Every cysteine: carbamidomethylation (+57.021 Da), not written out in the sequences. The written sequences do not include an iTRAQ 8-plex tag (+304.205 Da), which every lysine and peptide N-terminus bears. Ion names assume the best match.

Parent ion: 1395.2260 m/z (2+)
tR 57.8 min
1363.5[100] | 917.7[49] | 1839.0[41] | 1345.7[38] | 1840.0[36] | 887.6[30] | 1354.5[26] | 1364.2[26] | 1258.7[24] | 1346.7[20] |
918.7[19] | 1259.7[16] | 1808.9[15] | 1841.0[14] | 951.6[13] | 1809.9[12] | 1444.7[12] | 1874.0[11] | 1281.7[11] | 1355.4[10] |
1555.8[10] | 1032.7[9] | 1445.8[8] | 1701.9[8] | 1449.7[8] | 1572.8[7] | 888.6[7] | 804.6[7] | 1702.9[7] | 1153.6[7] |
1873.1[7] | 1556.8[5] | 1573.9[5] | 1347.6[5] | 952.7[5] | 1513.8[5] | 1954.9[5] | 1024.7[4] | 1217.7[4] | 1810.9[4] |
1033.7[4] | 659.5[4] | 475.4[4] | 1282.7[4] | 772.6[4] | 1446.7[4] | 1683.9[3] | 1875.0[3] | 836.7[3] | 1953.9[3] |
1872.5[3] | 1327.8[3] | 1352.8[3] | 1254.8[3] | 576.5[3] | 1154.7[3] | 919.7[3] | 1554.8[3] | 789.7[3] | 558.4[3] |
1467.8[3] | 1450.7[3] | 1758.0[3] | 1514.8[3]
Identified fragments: y7 804.6, y8 +L 917.7, y9 +D 1032.7, y11 +PE 1258.7, y14 +QVS 1572.8, y15 +E 1701.9, y16 +H 1839.0, y17 +D 1953.9, b2 +GL 475.4, b3 +T 576.5, b6 +M[Oxidation]LD 951.6, b8 +HE 1217.7, b13 1758.0, y5-NH3 659.5, y14-H2O 1554.8, y14-NH3 1555.8, y15-H2O 1683.9, b3-H2O 558.4, b11-H2O 1513.8, y12 or b9 1345.7, b10 or y13 1444.7, y8 iso1 918.7, b6 iso1 952.7, y9 iso1 1033.7, y11 iso1 1259.7, y14-NH3 iso1 1556.8, y14 iso1 1573.9, y15 iso1 1702.9, y16 iso1 1840.0, y17 iso1 1954.9
Call: GLTM[Oxidation]LDHEQVSPEDLGAQFLIR
Match confidence: very high
Calculated monoisotopic mass: 2788.4372 Da
Precursor error: +0.1 ppm
Measured neutral mass: 2788.437 Da

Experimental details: Origin (species): Rattus rattus. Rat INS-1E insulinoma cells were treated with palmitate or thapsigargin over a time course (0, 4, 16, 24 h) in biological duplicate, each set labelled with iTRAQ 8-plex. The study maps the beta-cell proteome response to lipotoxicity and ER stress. Protease for the digest: trypsin. Acquisition: CID on LTQ Orbitrap Velos. Expect fragment mass errors of up to 0.5 m/z.